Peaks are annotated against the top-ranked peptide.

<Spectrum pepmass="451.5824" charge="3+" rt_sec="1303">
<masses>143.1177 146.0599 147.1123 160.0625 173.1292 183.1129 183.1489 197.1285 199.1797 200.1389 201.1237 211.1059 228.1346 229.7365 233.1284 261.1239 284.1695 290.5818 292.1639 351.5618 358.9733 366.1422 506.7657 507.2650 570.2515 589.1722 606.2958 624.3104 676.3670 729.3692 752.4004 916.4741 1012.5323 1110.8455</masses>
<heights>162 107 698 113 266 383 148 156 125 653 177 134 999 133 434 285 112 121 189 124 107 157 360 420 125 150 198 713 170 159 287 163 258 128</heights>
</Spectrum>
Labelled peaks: y1 +K (147.11), y2 +H (284.17), y5 +PNE (624.31), y6 +K (752.40), y8 +PY (1012.53), y8²⁺ (506.77), b2 +IN (228.13), y5-H2O (606.30), b2-NH3 (211.11), a2 (200.14), internal PY-CO (233.13), internal PY (261.12), internal YK (292.16), y8²⁺+i (507.27)
What it could be: {"INIPYKPNEHK": 0.99}
Modified residues: none
Elemental formula: C62H97N17O17
Calculated mass: 1351.7248 Da
Backbone bonds with an ion: 6 of 10
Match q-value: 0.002
Measured neutral mass: 1351.725 Da
Order not shown by the fragments: I1-N2, P4-Y5, P7-E9

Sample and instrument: The sample: organism: Plasmodium falciparum. Digest: trypsin. Frag. method: HCD.